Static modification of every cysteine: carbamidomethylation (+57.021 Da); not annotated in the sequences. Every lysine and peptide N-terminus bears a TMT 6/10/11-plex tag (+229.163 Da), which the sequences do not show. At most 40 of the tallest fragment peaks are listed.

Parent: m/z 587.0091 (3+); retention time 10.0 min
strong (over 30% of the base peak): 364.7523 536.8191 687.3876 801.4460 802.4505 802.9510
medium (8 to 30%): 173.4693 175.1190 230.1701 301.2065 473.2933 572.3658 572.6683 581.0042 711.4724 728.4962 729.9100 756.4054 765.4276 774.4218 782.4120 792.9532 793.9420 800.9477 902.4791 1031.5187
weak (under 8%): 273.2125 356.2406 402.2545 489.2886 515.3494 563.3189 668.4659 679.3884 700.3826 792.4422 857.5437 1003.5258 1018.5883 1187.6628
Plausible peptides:
1) ATAVDSQEPVKR, very high, 99%
Modified residues: only the fixed ones
Molecular formula: C70[13C]8H133N19[15N]2O24
Calculated mass: 1758.0041 Da
Backbone bonds with an ion: 9 of 11
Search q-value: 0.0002
Source protein: TRAM, LAG1 and CLN8 domain-containing protein (CTHT_0003270, G0RZK4)
Species: Chaetomium thermophilum
Precursor neutral mass: 1758.005 Da
Assignments: 175.1190: y1 | 230.1701: whole tag | 273.2125: a1 | 301.2065: b1 | 356.2406: y4-17^2 | 364.7523: y4^2 | 402.2545: b2 | 473.2933: b3 | 515.3494: y2-17 | 536.8191: y7^2 | 572.3658: b4 | 581.0042: p-18^3 | 679.3884: y10^2 | 687.3876: b5 | 711.4724: y4-17 | 728.4962: y4 | 729.9100: y11^2 | 756.4054: b6-18 | 774.4218: b6 | 792.9532: b11^2 | 857.5437: y5 | 902.4791: b7 | 1003.5258: a8 | 1031.5187: b8 | 1187.6628: y8

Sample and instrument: Species sampled: Thermochaetoides thermophila. The sample: strain: CGMCC 3.17990; material: mycelium; medium: CCM medium; time: 3 days growth; temperature: 30, 50 and 55 °C mixed in one TMT set; fraction: 15. Cleaved with trypsin. Fragmentation by HCD; spectra measured on Q Exactive Plus.